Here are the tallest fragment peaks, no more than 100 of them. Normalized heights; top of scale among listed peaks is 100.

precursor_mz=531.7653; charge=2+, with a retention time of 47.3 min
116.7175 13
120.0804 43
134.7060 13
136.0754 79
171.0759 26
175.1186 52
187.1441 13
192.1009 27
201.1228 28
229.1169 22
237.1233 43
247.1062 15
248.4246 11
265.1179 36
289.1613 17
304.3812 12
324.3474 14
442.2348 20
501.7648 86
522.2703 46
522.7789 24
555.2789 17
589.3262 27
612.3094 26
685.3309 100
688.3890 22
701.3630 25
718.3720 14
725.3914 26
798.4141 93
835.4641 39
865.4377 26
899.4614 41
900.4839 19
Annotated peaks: 175.1186: y1; 522.2703: y4; 685.3309: y5; 798.4141: y6; 899.4614: y7; 265.1179: b2; 247.1062: b2-18; 237.1233: a2; 120.0804: imm F; 136.0754: imm Y
Candidate: YTIYFEAR (very strong, 99%)
PTMs: none; Calculated mass: 1061.5182 Da; Intensity explained: 49%; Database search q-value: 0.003; Precursor neutral mass: 1061.516 Da

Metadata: Sampled organism(s): Rattus norvegicus. The sample: material: decellularized polycaprolactone fiber reinforced biotube. Protease for the digest: trypsin. Peptides were fragmented with HCD and the spectra were recorded on Orbitrap Fusion.